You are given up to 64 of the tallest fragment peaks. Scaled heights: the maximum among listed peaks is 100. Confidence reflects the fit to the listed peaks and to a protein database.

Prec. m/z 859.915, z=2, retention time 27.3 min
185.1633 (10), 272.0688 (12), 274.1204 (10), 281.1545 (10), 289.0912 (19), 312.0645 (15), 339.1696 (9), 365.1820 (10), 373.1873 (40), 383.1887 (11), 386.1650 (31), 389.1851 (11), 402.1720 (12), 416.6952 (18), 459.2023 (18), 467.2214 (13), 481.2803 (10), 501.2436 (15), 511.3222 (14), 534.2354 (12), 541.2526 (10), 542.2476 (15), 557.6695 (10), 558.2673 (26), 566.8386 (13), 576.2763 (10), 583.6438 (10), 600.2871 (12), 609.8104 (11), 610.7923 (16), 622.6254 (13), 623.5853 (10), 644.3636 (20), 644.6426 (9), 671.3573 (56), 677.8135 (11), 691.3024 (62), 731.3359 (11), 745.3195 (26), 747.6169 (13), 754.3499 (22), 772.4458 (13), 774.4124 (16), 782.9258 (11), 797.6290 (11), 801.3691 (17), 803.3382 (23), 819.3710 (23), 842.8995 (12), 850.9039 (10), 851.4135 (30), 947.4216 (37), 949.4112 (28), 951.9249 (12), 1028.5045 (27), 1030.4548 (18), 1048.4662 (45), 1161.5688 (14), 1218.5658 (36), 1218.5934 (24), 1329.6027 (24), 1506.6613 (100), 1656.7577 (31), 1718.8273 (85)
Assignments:
  386.1650 y3+ +HTE
  691.3024 y6+ +GTF
  819.3710 y7+ +Q
  947.4216 y9+ +GA
  1048.4662 y10+ +T
  1161.5688 y11+ +I
  1218.5658 y12+ +G
  1506.6613 y14+ +C[+57.0215]Q
  373.1873 b3+ +VIC[+57.0215]
  501.2436 b4+ +Q
  558.2673 b5+ +G
  671.3573 b6+ +I
  1028.5045 b10+
  1030.4548 y10-H2O+
  1329.6027 y13-NH3+
  745.3195 y14-NH3++
  801.3691 y15-H2O++
  541.2526 b5-NH3+
  185.1633 a2+
  850.9039 p-H2O++
  851.4135 p-NH3++
  274.1204 int(IC[+57.0215])
  459.2023 int(IC[+57.0215]QG)
Possible sequences:
#1 VIC[+57.0215]QGITGAQGTFHTE, 0.99
PTMs: carbamidomethylation on C3 | Chemical formula: C73H115N21O25S | Source protein: Succinate--CoA ligase [ADP-forming] subunit alpha (sucD, A0A0H3C3C4) | Protein's organism: Caulobacter vibrioides | Specificity: one end was not made by the enzyme | Order not fixed by the main ion series: V1-I2, G8-A9, G11-F13, H14-E16

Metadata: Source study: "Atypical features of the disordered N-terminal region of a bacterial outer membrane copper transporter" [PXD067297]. Species: Caulobacter vibrioides NA1000. Digestion protease: trypsin. The experiment used timsTOF Pro as its mass spectrometer.